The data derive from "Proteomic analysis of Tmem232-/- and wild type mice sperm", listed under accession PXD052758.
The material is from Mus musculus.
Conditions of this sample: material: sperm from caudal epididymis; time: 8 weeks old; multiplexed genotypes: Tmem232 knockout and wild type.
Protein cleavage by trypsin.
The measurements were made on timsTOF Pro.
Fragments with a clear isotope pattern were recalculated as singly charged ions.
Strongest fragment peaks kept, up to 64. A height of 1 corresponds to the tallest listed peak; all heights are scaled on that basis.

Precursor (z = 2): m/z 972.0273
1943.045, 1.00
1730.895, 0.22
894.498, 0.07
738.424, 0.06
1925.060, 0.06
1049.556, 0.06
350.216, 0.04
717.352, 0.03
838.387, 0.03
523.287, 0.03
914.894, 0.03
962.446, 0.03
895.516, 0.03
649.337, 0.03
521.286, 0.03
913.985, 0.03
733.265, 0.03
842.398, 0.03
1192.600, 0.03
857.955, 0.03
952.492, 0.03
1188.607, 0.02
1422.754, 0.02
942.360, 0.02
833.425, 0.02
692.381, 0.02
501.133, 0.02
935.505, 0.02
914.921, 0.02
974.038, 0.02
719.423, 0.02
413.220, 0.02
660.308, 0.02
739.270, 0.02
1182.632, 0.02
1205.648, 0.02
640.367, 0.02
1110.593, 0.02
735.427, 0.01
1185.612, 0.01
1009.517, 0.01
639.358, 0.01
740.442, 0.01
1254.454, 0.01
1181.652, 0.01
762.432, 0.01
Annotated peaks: 350.216 b(3), 521.286 b(5), 639.358 y(5), 649.337 b(6), 738.424 y(6), 762.432 b(7), 913.985 y(17)-NH3++, 1049.556 b(10), 1110.593 y(10), 1188.607 b(12)-NH3, 1205.648 b(12), 1422.754 y(13), 1730.895 y(16), 1943.045 prec
Leading candidate: VIHGNQIATN(+0.98)GVVHVIDR
Probability: 80%